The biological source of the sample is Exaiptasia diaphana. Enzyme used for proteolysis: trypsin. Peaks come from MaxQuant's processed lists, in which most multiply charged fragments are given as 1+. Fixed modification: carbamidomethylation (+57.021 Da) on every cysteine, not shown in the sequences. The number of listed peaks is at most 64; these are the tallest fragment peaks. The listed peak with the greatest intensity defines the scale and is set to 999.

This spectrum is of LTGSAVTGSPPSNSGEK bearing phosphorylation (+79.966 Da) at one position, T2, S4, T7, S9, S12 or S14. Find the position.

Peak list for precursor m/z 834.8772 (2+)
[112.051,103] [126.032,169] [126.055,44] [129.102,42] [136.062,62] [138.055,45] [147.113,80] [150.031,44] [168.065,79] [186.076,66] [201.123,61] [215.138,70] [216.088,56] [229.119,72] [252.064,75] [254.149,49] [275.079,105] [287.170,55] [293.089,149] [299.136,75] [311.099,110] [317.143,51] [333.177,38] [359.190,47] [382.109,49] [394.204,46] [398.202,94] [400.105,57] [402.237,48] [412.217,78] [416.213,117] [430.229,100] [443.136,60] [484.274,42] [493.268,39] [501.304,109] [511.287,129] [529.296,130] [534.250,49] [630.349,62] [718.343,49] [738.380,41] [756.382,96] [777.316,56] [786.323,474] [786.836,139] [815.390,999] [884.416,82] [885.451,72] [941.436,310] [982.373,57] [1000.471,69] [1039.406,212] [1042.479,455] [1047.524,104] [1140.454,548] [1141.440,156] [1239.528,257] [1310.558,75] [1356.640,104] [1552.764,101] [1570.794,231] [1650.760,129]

So it is S9: LTGSAVTGS[Phospho]PPSNSGEK. For b7 at 630.349, y9 at 982.373 and y10 at 1039.406, S9 gives a match and placement on T7 gives none. The fragment evidence, y7 at 718.343 and y8 at 815.390, agrees with S9 but not with S12. Ion evidence (y10 at 1039.406, y11 at 1140.454 and y12 at 1239.528) fits S9, not S4.

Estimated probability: 99%
Annotation: 147.113 [y1] | 333.177 [y3] | 534.250 [y5] | 718.343 [y7] | 815.390 [y8] | 982.373 [y9] | 1039.406 [y10] | 1140.454 [y11] | 1239.528 [y12] | 1310.558 [y13] | 215.138 [b2] | 359.190 [b4] | 430.229 [b5] | 529.296 [b6] | 630.349 [b7] | 129.102 [y1-H2O] | 884.416 [y9-H3PO4] | 941.436 [y10-H3PO4] | 1042.479 [y11-H3PO4] | 1356.640 [y15-H3PO4] | 254.149 [b3-H2O] | 412.217 [b5-H2O] | 511.287 [b6-H2O] | 756.382 [b9-H3PO4] | 402.237 [a5] | 501.304 [a6] | 201.123 [int VT] | 299.136 [int PSN] | 317.143 [int TGSA]